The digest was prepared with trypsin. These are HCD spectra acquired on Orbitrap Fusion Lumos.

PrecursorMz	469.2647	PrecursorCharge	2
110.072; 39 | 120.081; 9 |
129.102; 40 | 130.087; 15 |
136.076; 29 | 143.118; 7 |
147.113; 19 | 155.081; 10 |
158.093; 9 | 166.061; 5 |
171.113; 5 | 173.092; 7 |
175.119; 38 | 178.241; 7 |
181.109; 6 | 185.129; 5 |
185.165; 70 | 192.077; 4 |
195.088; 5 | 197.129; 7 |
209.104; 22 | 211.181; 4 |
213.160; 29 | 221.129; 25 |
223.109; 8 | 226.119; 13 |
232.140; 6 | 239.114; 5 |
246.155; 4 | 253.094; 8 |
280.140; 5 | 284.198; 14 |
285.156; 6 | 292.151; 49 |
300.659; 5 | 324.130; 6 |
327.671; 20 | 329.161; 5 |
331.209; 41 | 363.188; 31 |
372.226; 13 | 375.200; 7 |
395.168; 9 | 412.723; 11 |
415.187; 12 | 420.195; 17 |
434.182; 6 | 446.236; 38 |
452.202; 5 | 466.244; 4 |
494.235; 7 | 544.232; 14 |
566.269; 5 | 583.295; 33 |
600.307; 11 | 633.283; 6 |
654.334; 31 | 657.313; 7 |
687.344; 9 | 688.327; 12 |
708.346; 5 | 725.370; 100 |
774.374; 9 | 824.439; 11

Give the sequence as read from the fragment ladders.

Neutral mass 936.515 Da (precursor m/z 469.2647, 2+).

y-ion series, C-terminus onward, starting at 19.018 (water plus a proton):
y1 175.119: +156.101 = R
y2 232.140: +57.021 = G
y3 331.209: +99.069 = V
y4 446.236: +115.027 = D
y5 583.295: +137.059 = H
y6 654.334: +71.039 = A
y7 725.370: +71.036 = A
y8 824.439: +99.069 = V
Final y -> MH+: 113.08 = L/I

With a proton (1.007) as the starting point, the b ladder from the N-terminus reads:
b2 213.160: +212.153 = a gap that fits L/I + V (order open)
b3 284.198: +71.038 = A

The matching sequence is LVAAHDVGR, which has a calculated mass of 936.514 Da. The mass differences alone cannot distinguish L from I.

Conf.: 0.99
Labelled peaks: 725.370 = y(7); 185.165 = a(2); 292.151 = y(5)++; 331.209 = y(3); 110.072 = Imm-H; 175.119 = y(1); 446.236 = y(4); 583.295 = y(5); 654.334 = y(6); 363.188 = y(7)++; 213.160 = b(2); 209.104 = int(AH); 327.671 = y(6)++; 284.198 = b(3); 824.439 = y(8); 412.723 = y(8)++; 395.168 = int(AAHD); 158.093 = y(1)-NH3; 253.094 = int(HD); 143.118 = int(VA-CO); 232.140 = y(2); 181.109 = int(AH-CO); 324.130 = int(AHD); 171.113 = int(VA); 280.140 = int(AAH); 708.346 = y(7)-NH3; 566.269 = y(5)-NH3
Further peaks fit a co-eluting peptide: YSSPQEAR/2 at m/z 469.22, with 246.155 = y(2); 375.200 = y(3); 600.307 = y(5); 687.344 = y(6); 774.374 = y(7)